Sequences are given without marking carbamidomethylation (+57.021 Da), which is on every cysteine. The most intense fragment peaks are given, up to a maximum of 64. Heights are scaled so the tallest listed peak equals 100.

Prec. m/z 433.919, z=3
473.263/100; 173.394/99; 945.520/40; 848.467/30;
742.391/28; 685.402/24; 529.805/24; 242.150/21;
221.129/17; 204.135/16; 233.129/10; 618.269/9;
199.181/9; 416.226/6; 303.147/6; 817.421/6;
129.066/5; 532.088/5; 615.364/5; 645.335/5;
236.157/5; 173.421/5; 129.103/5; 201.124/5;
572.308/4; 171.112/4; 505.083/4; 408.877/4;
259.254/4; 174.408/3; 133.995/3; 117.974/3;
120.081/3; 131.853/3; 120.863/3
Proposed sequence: AGLLPYLRPDGK (99%)
Modifications: none | Formula: C60H98N16O16 | Matched intensity: 58% | Protein match: S-adenosylmethionine synthase (metK, A0A0D8FST6) | Location: 164-175 | Neutral mass: 1298.735 Da
Labelled peaks: [(473.263, "y(8)++"), (945.520, "y(8)+"), (848.467, "y(7)+"), (742.391, "PYLRPD internal"), (685.402, "y(6)+"), (529.805, "y(9)++"), (242.150, "b(3)+"), (204.135, "y(2)+"), (416.226, "y(7)-NH3++"), (129.066, "b(2)+"), (129.103, "y(1)-H2O+"), (171.112, "GL internal")]

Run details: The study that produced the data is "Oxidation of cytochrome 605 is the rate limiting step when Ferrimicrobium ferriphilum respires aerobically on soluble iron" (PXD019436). This one is from Ferrimicrobium acidiphilum DSM 19497. Cleaved with trypsin. For these measurements the instrument was Orbitrap Fusion and fragmentation was done by HCD.